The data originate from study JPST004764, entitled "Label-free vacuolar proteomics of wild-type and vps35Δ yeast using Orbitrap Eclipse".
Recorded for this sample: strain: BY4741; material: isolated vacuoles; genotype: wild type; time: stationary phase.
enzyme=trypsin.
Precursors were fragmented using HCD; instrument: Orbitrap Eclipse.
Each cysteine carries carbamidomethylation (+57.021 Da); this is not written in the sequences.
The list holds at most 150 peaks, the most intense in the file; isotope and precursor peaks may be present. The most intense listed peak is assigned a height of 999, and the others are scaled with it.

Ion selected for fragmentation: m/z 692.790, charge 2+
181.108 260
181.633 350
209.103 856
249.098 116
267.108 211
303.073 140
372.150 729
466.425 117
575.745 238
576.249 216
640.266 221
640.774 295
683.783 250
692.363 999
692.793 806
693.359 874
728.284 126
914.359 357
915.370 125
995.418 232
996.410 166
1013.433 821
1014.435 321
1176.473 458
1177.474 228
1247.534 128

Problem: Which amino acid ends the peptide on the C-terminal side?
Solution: That is serine (S).

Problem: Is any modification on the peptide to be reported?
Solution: None to report.

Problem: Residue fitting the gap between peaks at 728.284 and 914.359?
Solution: The gap amounts to 186.075; the matching residue is tryptophan (W) at residue mass 186.079.

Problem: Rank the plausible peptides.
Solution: HATESSDWVHES, 99%

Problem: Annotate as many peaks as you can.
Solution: 209.103 [b(2)]; 1013.433 [b(9)]; 692.793 [precursor++]; 372.150 [y(3)]; 1176.473 [y(10)]; 914.359 [b(8)]; 1014.435 [b(9) M+1]; 181.108 [a(2)]; 683.783 [precursor-H2O++]; 575.745 [b(10)++]; 995.418 [b(9)-H2O]; 1177.474 [y(10) M+1]; 640.266 [b(11)++]; 576.249 [b(10)++ M+1]; 267.108 [int HE]; 728.284 [b(7)]; 915.370 [b(8) M+1]; 249.098 [int HE-H2O]

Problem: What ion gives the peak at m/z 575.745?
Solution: Ion b(10)++ is the peak at m/z 575.745: the first 10 residues (HATESSDWVH), charge 2+.